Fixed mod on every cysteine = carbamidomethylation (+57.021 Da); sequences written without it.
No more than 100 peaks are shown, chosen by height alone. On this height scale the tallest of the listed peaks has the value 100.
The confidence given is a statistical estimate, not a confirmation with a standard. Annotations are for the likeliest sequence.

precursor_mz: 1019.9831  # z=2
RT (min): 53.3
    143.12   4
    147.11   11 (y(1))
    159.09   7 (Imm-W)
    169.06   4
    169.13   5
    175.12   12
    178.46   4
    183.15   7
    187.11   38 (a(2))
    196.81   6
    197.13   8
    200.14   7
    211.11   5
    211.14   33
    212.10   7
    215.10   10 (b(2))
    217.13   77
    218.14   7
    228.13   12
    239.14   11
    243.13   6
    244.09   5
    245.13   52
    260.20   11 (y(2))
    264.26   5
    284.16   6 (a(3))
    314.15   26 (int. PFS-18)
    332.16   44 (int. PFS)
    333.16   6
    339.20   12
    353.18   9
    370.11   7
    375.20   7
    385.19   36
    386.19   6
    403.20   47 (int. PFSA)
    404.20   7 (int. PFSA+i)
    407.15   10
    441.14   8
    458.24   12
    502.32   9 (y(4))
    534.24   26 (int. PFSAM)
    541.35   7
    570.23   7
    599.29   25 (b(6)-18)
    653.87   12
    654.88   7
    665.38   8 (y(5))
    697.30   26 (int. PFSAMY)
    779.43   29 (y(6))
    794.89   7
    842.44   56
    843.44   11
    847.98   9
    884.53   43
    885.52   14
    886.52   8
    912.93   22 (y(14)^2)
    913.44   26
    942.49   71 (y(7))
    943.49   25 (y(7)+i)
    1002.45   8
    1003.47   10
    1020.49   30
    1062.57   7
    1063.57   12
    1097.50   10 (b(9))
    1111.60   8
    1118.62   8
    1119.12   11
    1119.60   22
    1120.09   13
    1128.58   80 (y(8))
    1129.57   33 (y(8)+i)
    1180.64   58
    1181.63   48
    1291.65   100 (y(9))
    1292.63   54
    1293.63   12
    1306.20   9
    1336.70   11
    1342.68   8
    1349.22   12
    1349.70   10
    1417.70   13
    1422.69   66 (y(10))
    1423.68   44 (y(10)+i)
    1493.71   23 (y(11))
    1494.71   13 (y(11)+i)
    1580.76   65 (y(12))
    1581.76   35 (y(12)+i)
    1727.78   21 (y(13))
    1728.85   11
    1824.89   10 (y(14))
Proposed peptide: DVPFSAMYWYNYEILK
Confidence in the match: firm
PTMs: none
Elemental formula: C99H135N19O26S
Monoisotopic mass: 2037.9546 Da
Error: -1.5 ppm
Intensity explained: 49%
From protein: Mitochondrial glutathione transporter SLC25A40 (SLC25A40, Q8TBP6)
Protein's organism: Homo sapiens
Precursor neutral mass: 2037.952 Da

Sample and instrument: Organism of origin: Homo sapiens. The sample: run type: fraction series; strain: Hep3B; material: cells; health: hepatocellular carcinoma; method: Q Exactive, data-dependent LC-MS/MS; fraction: fraction 15. Fragmented using HCD.